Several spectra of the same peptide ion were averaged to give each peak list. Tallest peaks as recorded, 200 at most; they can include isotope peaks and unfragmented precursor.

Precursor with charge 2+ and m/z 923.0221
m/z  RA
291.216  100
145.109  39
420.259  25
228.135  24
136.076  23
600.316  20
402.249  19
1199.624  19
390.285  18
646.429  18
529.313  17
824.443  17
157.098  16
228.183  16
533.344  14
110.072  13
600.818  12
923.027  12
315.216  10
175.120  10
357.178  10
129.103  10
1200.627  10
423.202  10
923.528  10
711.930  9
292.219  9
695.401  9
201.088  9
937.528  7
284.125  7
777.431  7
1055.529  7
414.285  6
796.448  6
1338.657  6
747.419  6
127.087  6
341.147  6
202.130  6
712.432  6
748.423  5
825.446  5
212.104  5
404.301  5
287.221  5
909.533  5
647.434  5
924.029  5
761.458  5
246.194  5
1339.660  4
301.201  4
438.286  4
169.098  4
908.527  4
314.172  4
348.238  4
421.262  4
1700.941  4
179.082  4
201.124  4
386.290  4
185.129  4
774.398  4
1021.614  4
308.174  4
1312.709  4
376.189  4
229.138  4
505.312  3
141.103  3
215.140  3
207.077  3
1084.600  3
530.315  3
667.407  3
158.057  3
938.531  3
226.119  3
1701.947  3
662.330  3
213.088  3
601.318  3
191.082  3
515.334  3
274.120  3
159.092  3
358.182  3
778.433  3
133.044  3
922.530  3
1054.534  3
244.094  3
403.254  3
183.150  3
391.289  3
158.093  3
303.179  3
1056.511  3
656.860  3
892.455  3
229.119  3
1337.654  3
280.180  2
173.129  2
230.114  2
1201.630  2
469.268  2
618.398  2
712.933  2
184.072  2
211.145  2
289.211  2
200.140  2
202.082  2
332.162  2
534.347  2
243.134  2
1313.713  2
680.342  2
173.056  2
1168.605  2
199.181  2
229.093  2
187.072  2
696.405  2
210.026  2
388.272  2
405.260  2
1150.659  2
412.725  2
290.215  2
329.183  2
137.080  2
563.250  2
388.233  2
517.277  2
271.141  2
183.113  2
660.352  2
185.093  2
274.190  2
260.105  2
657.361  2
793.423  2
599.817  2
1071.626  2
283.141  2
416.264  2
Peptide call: (itraq4)-YDK(itraq4)ELFDLLEK(itraq4), secure
Molecular formula: C78[13C]9H137N16[15N]3O24; Theoretical neutral mass: 1844.0297 Da; Bonds covered: 10 of 10; From protein: Serine hydroxymethyltransferase (SHMT, Q8I566); Protein's organism: Plasmodium falciparum; Order taken from the database: none
Fragment ions: [(136.076, "immonium Y"), (137.080, "immonium Y iso1"), (145.109, "intact tag"), (201.124, "internal DL-CO"), (215.140, "internal EL-CO"), (229.119, "internal DL"), (243.134, "internal EL"), (274.190, "y(1)-NH3"), (280.180, "a(1)"), (291.216, "y(1)"), (292.219, "y(1) iso1"), (308.174, "b(1)"), (376.189, "internal LFD"), (388.233, "internal DK(itraq4)"), (402.249, "y(2)-H2O"), (403.254, "y(2)-H2O iso1"), (420.259, "y(2)"), (421.262, "y(2) iso1"), (423.202, "b(2)"), (469.268, "b(5)++"), (515.334, "y(3)-H2O"), (517.277, "internal DK(itraq4)E"), (533.344, "y(3)"), (534.347, "y(3) iso1"), (600.316, "b(7)++"), (600.818, "b(7)++ iso1"), (601.318, "b(7)++ iso2"), (646.429, "y(4)"), (647.434, "y(4) iso1"), (656.860, "b(8)++"), (657.361, "b(8)++ iso1"), (667.407, "a(3)"), (695.401, "b(3)"), (696.405, "b(3) iso1"), (711.930, "y(9)++"), (712.432, "y(9)++ iso1"), (712.933, "y(9)++ iso2"), (761.458, "y(5)"), (796.448, "a(4)"), (824.443, "b(4)"), (825.446, "b(4) iso1"), (908.527, "y(6)"), (909.533, "a(5)"), (923.027, "precursor++"), (923.528, "precursor++ iso1"), (924.029, "precursor++ iso2"), (937.528, "b(5)"), (938.531, "b(5) iso1"), (1021.614, "y(7)"), (1084.600, "b(6)"), (1150.659, "y(8)"), (1199.624, "b(7)"), (1200.627, "b(7) iso1"), (1201.630, "b(7) iso2"), (1312.709, "b(8)"), (1313.713, "b(8) iso1")]

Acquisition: This one is from Plasmodium falciparum. Fragmentation type: HCD.